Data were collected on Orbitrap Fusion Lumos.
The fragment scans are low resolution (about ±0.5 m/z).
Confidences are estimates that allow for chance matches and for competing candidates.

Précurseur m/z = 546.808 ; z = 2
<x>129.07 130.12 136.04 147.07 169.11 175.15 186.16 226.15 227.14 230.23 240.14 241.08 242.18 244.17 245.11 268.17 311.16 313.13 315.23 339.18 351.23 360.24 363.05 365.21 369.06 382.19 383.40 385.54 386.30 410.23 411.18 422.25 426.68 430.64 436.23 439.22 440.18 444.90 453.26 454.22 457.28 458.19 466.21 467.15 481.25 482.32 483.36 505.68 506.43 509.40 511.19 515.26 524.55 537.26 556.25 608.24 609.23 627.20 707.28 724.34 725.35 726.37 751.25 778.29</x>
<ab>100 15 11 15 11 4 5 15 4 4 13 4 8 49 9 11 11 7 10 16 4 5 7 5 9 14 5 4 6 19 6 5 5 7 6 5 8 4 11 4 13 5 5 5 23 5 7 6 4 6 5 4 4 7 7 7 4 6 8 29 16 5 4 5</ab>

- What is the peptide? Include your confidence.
  1) [Dehydrated]-EEKPAVAAAPK	firm, 99%

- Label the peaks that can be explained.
  y1 = 147.07 | y2 = 244.17 | y3 = 315.23 | y4 = 386.30 | y5 = 457.28 | y6 = 556.25 | y7 = 627.20 | y8 = 724.34 | b3 = 369.06 | b4 = 466.21 | b5 = 537.26 | b7 = 707.28 | b8 = 778.29 | y1-H2O = 129.07 | y2-H2O = 226.15 | y5-NH3 = 440.18 | b3-H2O = 351.23 | y5+i = 458.19 | y8+i = 725.35

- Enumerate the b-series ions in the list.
  b3, b4, b5, b7 and b8.